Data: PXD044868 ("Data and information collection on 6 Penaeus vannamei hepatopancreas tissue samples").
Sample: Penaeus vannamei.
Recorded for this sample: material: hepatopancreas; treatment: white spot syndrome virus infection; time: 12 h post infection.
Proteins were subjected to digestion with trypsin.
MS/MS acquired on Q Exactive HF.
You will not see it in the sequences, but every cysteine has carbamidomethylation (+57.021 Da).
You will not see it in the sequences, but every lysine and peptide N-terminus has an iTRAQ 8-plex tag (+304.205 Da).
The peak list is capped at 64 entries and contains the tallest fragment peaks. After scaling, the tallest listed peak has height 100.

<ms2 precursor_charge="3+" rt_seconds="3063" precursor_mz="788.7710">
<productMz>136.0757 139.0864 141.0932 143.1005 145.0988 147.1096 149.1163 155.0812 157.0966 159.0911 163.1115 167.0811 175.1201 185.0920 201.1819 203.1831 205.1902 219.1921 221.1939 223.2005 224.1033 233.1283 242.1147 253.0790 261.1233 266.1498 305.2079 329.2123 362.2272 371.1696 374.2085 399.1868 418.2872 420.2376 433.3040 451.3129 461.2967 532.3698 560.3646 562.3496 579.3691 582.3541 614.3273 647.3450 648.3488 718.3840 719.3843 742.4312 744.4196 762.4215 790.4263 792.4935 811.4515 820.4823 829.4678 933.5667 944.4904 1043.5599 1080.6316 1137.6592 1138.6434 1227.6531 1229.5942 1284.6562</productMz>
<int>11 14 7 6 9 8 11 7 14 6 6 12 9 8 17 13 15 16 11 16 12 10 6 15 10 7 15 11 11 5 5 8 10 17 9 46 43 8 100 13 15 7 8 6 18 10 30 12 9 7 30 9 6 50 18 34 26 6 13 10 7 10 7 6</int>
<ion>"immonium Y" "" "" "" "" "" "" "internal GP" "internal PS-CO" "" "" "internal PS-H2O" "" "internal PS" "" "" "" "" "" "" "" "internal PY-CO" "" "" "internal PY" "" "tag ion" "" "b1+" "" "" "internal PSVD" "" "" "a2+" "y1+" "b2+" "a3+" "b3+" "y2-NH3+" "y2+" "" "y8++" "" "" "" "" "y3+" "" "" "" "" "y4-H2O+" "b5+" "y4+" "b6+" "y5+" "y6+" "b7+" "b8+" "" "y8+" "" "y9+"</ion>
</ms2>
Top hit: GVVPYIFGPSVDSYQK (99%)
Mods: only the fixed ones
Molecular formula: C97[13C]14H170N24[15N]2O30
Theoretical neutral mass: 2363.2987 Da
Intensity explained: 58%
Bond coverage: 13 of 15
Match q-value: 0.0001
Protein: Metalloendopeptidase (C7M84_020532, A0A3R7QAF3)
Residues: 71-86
Neutral mass: 2363.291 Da
Specificity: one end was not made by the enzyme